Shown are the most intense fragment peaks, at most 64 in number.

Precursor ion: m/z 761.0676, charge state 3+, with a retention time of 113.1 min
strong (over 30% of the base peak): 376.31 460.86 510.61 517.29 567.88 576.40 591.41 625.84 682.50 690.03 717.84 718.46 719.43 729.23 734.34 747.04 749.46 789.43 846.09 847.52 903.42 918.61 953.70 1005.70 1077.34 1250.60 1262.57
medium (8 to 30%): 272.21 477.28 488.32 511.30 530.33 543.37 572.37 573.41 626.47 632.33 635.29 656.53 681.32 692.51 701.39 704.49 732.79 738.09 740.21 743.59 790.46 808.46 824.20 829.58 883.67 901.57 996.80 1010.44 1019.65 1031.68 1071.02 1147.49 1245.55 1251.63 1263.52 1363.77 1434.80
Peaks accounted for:
376.31  y_1
477.28  y_2
591.41  y_3
719.43  y_4
847.52  y_5
918.61  y_6
1031.68  y_7
517.29  b_3
510.61  b_8^2
576.40  b_9^2
1250.60  b_10
625.84  b_10^2
1363.77  b_11
682.50  b_11^2
1434.80  b_12
717.84  b_12^2
846.09  b_14^2
903.42  b_15^2
953.70  b_16^2
573.41  y_3-H2O
829.58  y_5-H2O
901.57  y_6-NH3
701.39  y_4-H2O or a_5
1251.63  b_10 isotope
Candidate peptides:
1. (+229.16)-TSVPDSM(+15.99)GMVLAQQNTK(+229.16) | 80%
2. (+229.16)-TSVP(+15.99)DSMGMVLAQQNTK(+229.16) | 10%
3. (+229.16)-TSVPDSMGM(+15.99)VLAQQNTK(+229.16) | 10%
Localization is not certain.
Precursor neutral mass: 2280.181 Da

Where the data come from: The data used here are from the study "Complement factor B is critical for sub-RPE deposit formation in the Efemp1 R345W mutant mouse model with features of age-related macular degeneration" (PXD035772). Organism of origin: Mus musculus. Cleavage enzyme: trypsin. The peptide ions were fragmented by CID; the mass spectrometer was Orbitrap Fusion Lumos. Fragment masses are of low resolution, good to about 0.5 m/z.